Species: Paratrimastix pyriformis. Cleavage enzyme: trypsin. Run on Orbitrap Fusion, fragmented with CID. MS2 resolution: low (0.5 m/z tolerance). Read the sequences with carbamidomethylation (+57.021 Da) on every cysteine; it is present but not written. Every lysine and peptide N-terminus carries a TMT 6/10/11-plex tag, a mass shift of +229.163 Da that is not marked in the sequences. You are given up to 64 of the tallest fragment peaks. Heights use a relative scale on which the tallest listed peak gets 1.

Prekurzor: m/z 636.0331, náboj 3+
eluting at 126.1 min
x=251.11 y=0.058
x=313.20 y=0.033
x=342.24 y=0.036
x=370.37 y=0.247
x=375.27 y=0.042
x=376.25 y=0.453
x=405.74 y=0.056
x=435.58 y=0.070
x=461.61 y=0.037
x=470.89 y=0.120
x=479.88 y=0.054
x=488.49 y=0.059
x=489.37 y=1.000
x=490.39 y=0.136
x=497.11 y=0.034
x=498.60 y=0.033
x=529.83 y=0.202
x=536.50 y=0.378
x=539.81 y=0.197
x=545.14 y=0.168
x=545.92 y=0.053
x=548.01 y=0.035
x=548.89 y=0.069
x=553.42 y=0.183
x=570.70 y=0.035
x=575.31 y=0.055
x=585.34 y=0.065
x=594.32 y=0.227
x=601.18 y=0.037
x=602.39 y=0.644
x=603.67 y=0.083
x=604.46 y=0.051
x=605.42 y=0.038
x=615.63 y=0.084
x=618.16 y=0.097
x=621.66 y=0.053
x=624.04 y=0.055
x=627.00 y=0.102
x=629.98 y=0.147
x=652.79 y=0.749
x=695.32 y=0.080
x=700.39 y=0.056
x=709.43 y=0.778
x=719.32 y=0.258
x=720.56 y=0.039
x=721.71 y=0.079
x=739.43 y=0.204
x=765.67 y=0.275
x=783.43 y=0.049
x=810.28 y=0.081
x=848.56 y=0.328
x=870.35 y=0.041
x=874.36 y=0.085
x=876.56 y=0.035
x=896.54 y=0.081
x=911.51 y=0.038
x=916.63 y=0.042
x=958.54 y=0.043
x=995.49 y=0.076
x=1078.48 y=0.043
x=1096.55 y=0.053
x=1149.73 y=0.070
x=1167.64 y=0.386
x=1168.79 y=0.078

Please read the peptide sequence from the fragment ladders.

Neutral precursor mass: 1905.077 Da, from m/z 636.0331 at charge 3+.

y series, reading in from the C-terminus, initial value water plus a proton (19.018):
y1 376.25: +357.23 = K(+229.16)
y2 489.37: +113.12 = L/I
y3 602.39: +113.02 = L/I
y4 739.43: +137.04 = H
y6 911.51: +172.08 = a gap (could be A + T, or D + G, in either order)
Subtracting the last y ion from MH+: 994.57 = an unassigned stretch

b ions, from the N-terminus, starting at a proton (1.007):
b 719.32: +718.31 = an unassigned stretch
b 848.56: +129.24 = E
b 995.49: +146.93 = F
b 1096.55: +101.06 = T
b 1167.64: +71.09 = A

These singly charged ions give only part of the sequence: (718.31 Da)EFTAHLLK. Any L could be I.

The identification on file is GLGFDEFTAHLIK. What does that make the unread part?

718.31: [TMT6plex]-GLGFD, 718.385 by calculation
Total: 1905.077 Da calculated, 1905.077 Da from the precursor.

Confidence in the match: 0.99
Fragment assignments: 376.25 -> y1 +K | 489.37 -> y2 +I | 602.39 -> y3 +L | 739.43 -> y4 +H | 370.37 -> y4++ | 405.74 -> y5++ +A | 911.51 -> y6 +T | 529.83 -> y7++ +F | 594.32 -> y8++ +E | 810.28 -> y12++ | 719.32 -> b5 | 848.56 -> b6 +E | 995.49 -> b7 +F | 1096.55 -> b8 +T | 548.89 -> b8++ | 1167.64 -> b9 +A | 652.79 -> b10++ +H | 709.43 -> b11++ +L | 765.67 -> b12++ +I | 1078.48 -> b8-H2O | 539.81 -> b8-H2O++ | 575.31 -> b9-H2O++ | 629.98 -> precursor-H2O+++ | 490.39 -> y2 iso1 | 1168.79 -> b9 iso1